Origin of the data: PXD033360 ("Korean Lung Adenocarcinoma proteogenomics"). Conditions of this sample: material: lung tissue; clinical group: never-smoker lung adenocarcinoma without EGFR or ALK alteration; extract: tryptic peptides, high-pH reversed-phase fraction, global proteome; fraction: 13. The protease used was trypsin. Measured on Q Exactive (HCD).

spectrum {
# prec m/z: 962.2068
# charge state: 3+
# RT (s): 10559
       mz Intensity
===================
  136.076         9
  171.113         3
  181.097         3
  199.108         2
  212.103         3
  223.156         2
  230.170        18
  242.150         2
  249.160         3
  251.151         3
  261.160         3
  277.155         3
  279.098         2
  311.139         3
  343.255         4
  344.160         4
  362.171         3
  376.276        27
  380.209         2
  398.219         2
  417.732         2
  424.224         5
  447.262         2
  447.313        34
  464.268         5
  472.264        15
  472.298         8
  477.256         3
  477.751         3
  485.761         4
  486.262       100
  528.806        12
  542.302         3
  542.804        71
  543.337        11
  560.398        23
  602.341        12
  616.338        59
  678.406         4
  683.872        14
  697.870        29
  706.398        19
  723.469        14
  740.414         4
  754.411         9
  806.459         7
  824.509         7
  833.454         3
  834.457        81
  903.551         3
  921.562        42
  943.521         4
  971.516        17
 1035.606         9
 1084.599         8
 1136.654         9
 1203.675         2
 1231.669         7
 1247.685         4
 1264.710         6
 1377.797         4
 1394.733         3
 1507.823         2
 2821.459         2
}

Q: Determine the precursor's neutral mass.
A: The calculation (m/z − 1.00728) × 3 returns 2883.599 Da.

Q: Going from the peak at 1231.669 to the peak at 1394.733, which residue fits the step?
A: The interval measures 163.064 and matches tyrosine (Y), residue mass 163.063.

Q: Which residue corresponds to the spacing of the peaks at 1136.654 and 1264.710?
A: Taking the difference yields 128.056, in agreement with glutamine (Q), residue mass 128.059.

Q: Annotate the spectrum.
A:
376.276 y1
447.313 y2
560.398 y3
824.509 y5
921.562 y6
1035.606 y7
1136.654 y8
1264.710 y9
1377.797 y10
343.255 b1
472.298 b2
543.337 b3
706.398 b4
834.457 b5
971.516 b6
486.262 b6²⁺
1084.599 b7
542.804 b7²⁺
1231.669 b8
616.338 b8²⁺
1394.733 b9
697.870 b9²⁺
1507.823 b10
754.411 b10²⁺
903.551 y6-H2O
1247.685 y9-NH3
477.256 b6-H2O²⁺
477.751 b6-NH3²⁺
678.406 a4
806.459 a5
943.521 a6
1203.675 a8
171.113 int. PT-CO
181.097 int. PT-H2O
199.108 int. PT
212.103 int. NP
223.156 int. HL-CO
242.150 int. LQ
249.160 int. YL-CO
251.151 int. HL
261.160 int. LF
277.155 int. YL
311.139 int. FY
344.160 int. PTY-H2O
362.171 int. PTY
398.219 int. HLF
424.224 int. LFY
136.076 Y immonium
230.170 tag ion

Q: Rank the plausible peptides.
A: [+229.1629]-LEAYQHLFYLLQTNPTYLAK[+229.1629] (99%)

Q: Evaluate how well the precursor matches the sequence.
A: The deviation from the calculated m/z of 962.2053 is +1.6 ppm.

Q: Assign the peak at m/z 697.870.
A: m/z 697.870 = b9²⁺; the first 9 residues (LEAYQHLFY), charge 2+.

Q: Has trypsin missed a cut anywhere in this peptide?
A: No site was missed.